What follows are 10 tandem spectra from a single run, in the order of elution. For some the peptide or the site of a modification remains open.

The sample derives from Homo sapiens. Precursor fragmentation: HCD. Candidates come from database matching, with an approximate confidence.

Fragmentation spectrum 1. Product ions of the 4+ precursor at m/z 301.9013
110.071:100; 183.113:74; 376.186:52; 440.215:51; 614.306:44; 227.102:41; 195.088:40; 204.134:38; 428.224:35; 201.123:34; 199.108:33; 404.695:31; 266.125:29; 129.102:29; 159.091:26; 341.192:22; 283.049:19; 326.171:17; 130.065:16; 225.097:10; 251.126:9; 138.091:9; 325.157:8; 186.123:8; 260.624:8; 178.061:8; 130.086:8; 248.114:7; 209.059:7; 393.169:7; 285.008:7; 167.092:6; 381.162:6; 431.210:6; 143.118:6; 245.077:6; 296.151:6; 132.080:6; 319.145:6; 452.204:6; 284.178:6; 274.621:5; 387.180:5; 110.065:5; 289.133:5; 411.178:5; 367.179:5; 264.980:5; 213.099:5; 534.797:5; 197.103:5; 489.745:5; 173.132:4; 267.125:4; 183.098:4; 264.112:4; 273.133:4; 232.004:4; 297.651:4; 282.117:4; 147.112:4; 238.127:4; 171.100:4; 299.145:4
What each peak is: 110.071 is imm. H, 129.102 is y1-H2O, 130.086 is y1-NH3, 147.112 is y1, 159.091 is imm. W, 167.092 is internal GH-CO, 171.100 is y3 2+, 186.123 is y2-H2O, 195.088 is internal GH, 197.103 is internal SH-CO, 199.108 is a2, 204.134 is y2, 225.097 is internal SH, 227.102 is b2, 251.126 is y6 3+, 266.125 is internal AGH, 282.117 is internal SHG, 296.151 is b6 2+, 299.145 is y5-NH3 2+, 326.171 is b3, 341.192 is y3, 367.179 is y6-H2O 2+, 376.186 is y6 2+, 393.169 is internal HWS-H2O, 404.695 is y7 2+, 411.178 is internal HWS, 428.224 is y4, 431.210 is y8-H2O 2+, 440.215 is y8 2+, 452.204 is internal AGHW, 489.745 is y9 2+, 614.306 is y5
Putative peptide: PEVAGHWSHGK - 99%
Protein match: Kelch domain-containing protein 9 (KLHDC9, Q8NEP7) | Protein positions: 217-227 | Precursor neutral mass: 1203.576 Da

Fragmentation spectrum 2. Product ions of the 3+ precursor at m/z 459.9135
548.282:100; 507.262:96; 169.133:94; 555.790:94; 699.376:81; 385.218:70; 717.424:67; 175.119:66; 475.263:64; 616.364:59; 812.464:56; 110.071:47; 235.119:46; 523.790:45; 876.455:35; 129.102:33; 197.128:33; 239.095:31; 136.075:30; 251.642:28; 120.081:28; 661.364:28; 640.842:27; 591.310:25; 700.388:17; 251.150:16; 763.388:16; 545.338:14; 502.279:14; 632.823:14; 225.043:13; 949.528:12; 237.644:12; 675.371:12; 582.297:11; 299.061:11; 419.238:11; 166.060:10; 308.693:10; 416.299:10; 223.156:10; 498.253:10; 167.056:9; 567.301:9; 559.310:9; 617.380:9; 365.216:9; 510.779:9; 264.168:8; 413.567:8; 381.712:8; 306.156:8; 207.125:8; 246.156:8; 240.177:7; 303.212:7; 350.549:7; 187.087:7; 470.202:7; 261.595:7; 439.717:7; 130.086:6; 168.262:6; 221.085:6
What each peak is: 110.071 is imm. H, 169.133 is a2, 175.119 is y1, 197.128 is b2, 246.156 is y2, 251.642 is b5 2+, 306.156 is internal APH, 365.216 is b4, 419.238 is internal APHL, 475.263 is y8-CH4SO 2+, 498.253 is y8-H2O 2+, 502.279 is b5, 507.262 is y8 2+, 523.790 is y9-CH4SO 2+, 555.790 is y9 2+, 559.310 is y10-CH4SO 2+, 582.297 is y10-H2O 2+, 591.310 is y10 2+, 640.842 is y11 2+, 699.376 is y6-CH4SO, 763.388 is y6, 812.464 is y7-CH4SO, 876.455 is y7, 949.528 is y8-CH4SO
Putative peptide: PVAPHLM(ox)EQLAR - 99%
Protein match: Kelch domain-containing protein 9 (KLHDC9, Q8NEP7) | Protein positions: 233-244 | Precursor neutral mass: 1376.719 Da

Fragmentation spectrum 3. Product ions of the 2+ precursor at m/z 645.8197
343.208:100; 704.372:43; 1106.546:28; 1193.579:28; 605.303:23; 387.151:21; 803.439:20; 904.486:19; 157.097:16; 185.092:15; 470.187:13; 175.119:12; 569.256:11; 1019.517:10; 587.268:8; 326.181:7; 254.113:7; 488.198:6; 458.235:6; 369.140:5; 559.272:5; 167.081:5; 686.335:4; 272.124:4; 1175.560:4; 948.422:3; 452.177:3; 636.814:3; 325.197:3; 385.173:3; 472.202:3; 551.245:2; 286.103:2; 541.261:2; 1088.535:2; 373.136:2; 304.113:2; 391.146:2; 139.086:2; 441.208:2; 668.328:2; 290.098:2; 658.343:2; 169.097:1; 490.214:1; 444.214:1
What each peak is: 157.097 is a2, 167.081 is b2-H2O, 169.097 is internal PA, 175.119 is y1, 185.092 is b2, 254.113 is b3-H2O, 272.124 is b3, 286.103 is internal SDT-H2O, 290.098 is internal SSD, 304.113 is internal SDT, 325.197 is y3-H2O, 326.181 is y3-NH3, 343.208 is y3, 369.140 is b4-H2O, 387.151 is b4, 391.146 is internal SSDT, 441.208 is y4-NH3, 458.235 is y4, 470.187 is b5-H2O, 488.198 is b5, 559.272 is a6, 569.256 is b6-H2O, 587.268 is b6, 605.303 is y5, 636.814 is parent-H2O 2+, 658.343 is a7, 668.328 is b7-H2O, 686.335 is b7, 704.372 is y6, 803.439 is y7, 904.486 is y8, 948.422 is b9, 1019.517 is y9, 1088.535 is y10-H2O, 1106.546 is y10, 1175.560 is y11-H2O, 1193.579 is y11
Putative peptide: PSSDTVVFDPAR - 99%
Protein match: Kelch domain-containing protein 9 (KLHDC9, Q8NEP7) | Protein positions: 54-65 | Precursor neutral mass: 1289.625 Da

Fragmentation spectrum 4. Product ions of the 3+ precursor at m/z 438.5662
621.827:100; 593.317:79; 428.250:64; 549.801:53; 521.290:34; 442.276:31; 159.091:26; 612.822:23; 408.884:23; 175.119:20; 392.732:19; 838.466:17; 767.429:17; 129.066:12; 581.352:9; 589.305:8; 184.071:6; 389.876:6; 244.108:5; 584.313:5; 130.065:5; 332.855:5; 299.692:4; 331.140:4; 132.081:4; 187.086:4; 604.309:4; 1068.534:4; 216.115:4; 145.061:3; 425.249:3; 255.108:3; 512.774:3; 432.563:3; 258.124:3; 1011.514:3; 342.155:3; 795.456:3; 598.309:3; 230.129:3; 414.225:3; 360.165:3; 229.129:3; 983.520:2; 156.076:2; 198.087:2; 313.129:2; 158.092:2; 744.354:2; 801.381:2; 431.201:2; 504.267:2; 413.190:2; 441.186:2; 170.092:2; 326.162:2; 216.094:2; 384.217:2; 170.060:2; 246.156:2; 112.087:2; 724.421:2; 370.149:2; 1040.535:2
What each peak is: 112.087 is imm. R-NH3, 129.066 is b2, 145.061 is internal GS, 158.092 is y1-NH3, 159.091 is imm. W, 175.119 is y1, 198.087 is b3-H2O, 229.129 is y2-NH3, 230.129 is internal WA-CO, 244.108 is internal GW, 246.156 is y2, 255.108 is b4-H2O, 258.124 is internal WA, 299.692 is y5 2+, 313.129 is internal SGW-H2O, 331.140 is internal SGW, 384.217 is y6-NH3 2+, 392.732 is y6 2+, 414.225 is internal AWR, 425.249 is y4-NH3, 428.250 is y7 2+, 432.563 is parent-H2O 3+, 441.186 is b5-H2O, 442.276 is y4, 512.774 is y8-NH3 2+, 521.290 is y8 2+, 549.801 is y9 2+, 581.352 is y5-NH3, 584.313 is y10-H2O 2+, 593.317 is y10 2+, 612.822 is y11-H2O 2+, 621.827 is y11 2+, 767.429 is y6-NH3, 838.466 is y7-NH3, 1040.535 is a10, 1068.534 is b10
Putative peptide: AGSGWAWRPVAR - 99%
Protein match: Kelch domain-containing protein 9 (KLHDC9, Q8NEP7) | Protein positions: 11-22 | Precursor neutral mass: 1312.677 Da

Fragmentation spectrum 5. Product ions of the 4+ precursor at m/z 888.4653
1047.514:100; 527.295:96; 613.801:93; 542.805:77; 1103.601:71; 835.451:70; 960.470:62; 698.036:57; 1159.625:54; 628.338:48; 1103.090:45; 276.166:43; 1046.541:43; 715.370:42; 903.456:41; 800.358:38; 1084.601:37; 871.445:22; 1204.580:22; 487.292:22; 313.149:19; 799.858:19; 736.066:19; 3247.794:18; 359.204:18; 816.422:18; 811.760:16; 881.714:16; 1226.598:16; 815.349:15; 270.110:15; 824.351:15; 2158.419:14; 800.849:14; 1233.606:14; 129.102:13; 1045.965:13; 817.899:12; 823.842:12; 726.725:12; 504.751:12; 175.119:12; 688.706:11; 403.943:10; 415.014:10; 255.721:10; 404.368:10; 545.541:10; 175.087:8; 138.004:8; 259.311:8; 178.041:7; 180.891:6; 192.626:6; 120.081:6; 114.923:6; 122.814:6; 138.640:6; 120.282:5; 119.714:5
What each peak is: 120.081 is imm. F, 175.119 is y1, 359.204 is y3, 527.295 is y5, 542.805 is b10 2+, 628.338 is y6, 698.036 is b20 3+, 715.370 is y7, 816.422 is y8, 903.456 is y9, 960.470 is y10, 1046.541 is b20 2+, 1047.514 is y11, 1084.601 is b10, 1103.090 is b21 2+, 1103.601 is b21 2+ isotope, 1159.625 is b22 2+, 1233.606 is y25 2+
Putative peptide: ALGHRPIPNQPPTAAHTANFLLNASGSTSTPAPSR isolated at M+1 - 90%
Protein match: ATP-citrate synthase (ACLY, P53396) | Protein positions: 418-452 | Precursor neutral mass: 3549.832 Da (M+1 peak)

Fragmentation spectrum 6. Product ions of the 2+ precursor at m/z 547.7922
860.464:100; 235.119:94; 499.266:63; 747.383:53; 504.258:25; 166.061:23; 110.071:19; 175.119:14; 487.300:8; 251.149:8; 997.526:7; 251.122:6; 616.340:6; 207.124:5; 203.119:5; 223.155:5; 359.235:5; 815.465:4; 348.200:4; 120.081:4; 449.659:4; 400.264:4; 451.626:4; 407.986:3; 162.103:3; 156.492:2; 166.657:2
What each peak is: 110.071 is imm. H, 175.119 is y1, 207.124 is a2, 223.155 is internal HL-CO, 235.119 is b2, 251.149 is internal HL, 348.200 is b3, 359.235 is y3, 487.300 is y4, 499.266 is y8 2+, 616.340 is y5, 747.383 is y6, 860.464 is y7, 997.526 is y8
Putative peptide: PHLMEQLAR - 99%
Protein match: Kelch domain-containing protein 9 (KLHDC9, Q8NEP7) | Protein positions: 236-244 | Precursor neutral mass: 1093.570 Da

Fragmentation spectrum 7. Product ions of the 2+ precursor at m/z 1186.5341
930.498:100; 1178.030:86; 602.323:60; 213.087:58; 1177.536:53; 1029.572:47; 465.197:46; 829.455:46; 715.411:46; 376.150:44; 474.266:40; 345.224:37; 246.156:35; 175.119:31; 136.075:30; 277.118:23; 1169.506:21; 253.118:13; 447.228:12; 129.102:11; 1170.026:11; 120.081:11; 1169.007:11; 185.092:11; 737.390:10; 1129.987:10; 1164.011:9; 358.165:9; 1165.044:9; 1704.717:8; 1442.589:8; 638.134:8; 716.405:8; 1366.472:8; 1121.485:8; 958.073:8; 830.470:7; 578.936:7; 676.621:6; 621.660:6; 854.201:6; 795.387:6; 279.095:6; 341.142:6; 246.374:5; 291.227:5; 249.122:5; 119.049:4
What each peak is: 120.081 is imm. F, 136.075 is imm. Y, 175.119 is y1, 246.156 is y2, 279.095 is internal YD, 345.224 is y3, 474.266 is y4, 602.323 is y5, 715.411 is y6, 829.455 is y7, 930.498 is y8, 1029.572 is y9, 1177.536 is parent-H2O 2+, 1178.030 is parent-NH3 2+, 1442.589 is b11
Putative peptide: (carb)-NFYDN(deam)KDLEC(cam)VTNLQEVAR - 55% or (carb)-N(deam)FYDNKDLEC(cam)VTNLQEVAR - 20% or N(deam)FYDNK(carb)DLEC(cam)VTNLQEVAR - 10% or anything else - 15%
The fragments leave the site open.
Protein match: Lysosomal protective protein (CTSA, P10619) | Protein positions: 247-265 | Precursor neutral mass: 2371.054 Da

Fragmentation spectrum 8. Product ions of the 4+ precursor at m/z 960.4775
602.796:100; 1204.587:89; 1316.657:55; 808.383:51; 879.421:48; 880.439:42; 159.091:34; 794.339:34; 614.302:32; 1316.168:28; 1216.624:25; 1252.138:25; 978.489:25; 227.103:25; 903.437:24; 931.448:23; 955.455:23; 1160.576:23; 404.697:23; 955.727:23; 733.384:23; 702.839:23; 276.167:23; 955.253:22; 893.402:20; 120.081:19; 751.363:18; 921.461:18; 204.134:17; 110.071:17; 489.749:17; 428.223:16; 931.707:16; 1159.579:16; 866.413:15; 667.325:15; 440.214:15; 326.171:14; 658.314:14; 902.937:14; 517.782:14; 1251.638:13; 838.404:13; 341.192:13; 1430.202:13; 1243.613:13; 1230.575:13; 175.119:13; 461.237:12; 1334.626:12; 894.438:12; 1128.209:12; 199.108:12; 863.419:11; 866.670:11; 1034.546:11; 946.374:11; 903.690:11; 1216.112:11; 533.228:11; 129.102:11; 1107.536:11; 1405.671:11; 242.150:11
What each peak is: 110.071 is imm. H, 120.081 is imm. F, 129.102 is y1-H2O, 159.091 is imm. W, 199.108 is internal TP, 204.134 is y2, 227.103 is internal EP, 242.150 is internal LQ, 326.171 is internal PEV, 341.192 is y3, 404.697 is y7 2+, 428.223 is y4, 440.214 is y8 2+, 489.749 is y9 2+, 602.796 is y11 2+, 614.302 is y5, 658.314 is y12-H2O 2+, 667.325 is y12 2+, 702.839 is y13 2+, 751.363 is y6, 808.383 is y7, 879.421 is y8, 978.489 is y9, 1107.536 is y10, 1204.587 is y11
Putative peptide: (ac)-AALLQTPGPHPGHQLLLFGGC(cam)NLAEPEVAGHWSHGK - 90%
Protein match: Kelch domain-containing protein 9 (KLHDC9, Q8NEP7) | Protein positions: 192-227 | Precursor neutral mass: 3837.881 Da

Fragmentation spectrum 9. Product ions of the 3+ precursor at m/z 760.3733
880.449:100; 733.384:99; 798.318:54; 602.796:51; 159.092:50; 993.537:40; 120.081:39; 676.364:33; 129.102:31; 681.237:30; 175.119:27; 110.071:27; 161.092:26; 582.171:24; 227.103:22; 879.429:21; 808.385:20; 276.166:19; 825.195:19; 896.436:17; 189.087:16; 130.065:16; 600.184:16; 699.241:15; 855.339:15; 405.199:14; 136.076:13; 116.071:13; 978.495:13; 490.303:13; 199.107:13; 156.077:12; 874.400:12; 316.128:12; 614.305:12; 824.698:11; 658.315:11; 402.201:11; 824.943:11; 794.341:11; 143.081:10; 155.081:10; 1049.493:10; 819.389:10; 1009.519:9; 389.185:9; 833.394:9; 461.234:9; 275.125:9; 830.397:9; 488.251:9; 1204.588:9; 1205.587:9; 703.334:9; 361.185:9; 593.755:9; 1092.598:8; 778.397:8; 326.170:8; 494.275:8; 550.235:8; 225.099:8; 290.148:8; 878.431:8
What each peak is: 110.071 is imm. H, 120.081 is imm. F, 129.102 is y1-H2O, 159.092 is imm. W, 326.170 is internal PEV, 602.796 is y11 2+, 614.305 is y5, 658.315 is y12-H2O 2+, 808.385 is y7, 879.429 is y8, 978.495 is y9, 1204.588 is y11, 1205.587 is y11 isotope
Putative peptide: LLFGGC(cam)NLAEPEVAGHWSHGK - 90%
Protein match: Kelch domain-containing protein 9 (KLHDC9, Q8NEP7) | Protein positions: 207-227 | Precursor neutral mass: 2278.098 Da

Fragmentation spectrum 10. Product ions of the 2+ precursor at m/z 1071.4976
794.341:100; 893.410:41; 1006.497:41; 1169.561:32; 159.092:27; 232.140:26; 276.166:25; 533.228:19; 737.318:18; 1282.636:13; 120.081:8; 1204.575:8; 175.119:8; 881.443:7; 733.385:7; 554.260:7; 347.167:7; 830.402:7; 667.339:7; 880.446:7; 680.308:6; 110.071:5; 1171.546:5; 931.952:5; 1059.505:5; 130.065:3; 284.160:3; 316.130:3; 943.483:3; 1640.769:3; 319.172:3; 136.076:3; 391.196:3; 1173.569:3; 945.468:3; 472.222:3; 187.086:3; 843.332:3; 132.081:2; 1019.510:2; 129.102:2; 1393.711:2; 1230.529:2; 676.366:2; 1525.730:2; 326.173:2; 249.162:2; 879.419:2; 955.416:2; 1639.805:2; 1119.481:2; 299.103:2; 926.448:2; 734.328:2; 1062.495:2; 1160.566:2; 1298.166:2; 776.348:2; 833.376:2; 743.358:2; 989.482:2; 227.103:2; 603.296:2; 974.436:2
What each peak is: 120.081 is imm. F, 136.076 is imm. Y, 159.092 is imm. W, 175.119 is y1, 232.140 is y2, 347.167 is y3, 533.228 is y5, 680.308 is y6, 737.318 is y7, 794.341 is y8, 893.410 is y9, 955.416 is b7-H2O, 989.482 is y10-NH3, 1006.497 is y10, 1062.495 is parent-H2O 2+, 1169.561 is y11, 1282.636 is y12, 1525.730 is y14
Putative peptide: (carb)-C(cam)LWNDQLYLVGGFGEDGR - 90%
Protein match: Kelch domain-containing protein 9 (KLHDC9, Q8NEP7) | Protein positions: 320-337 | Precursor neutral mass: 2140.981 Da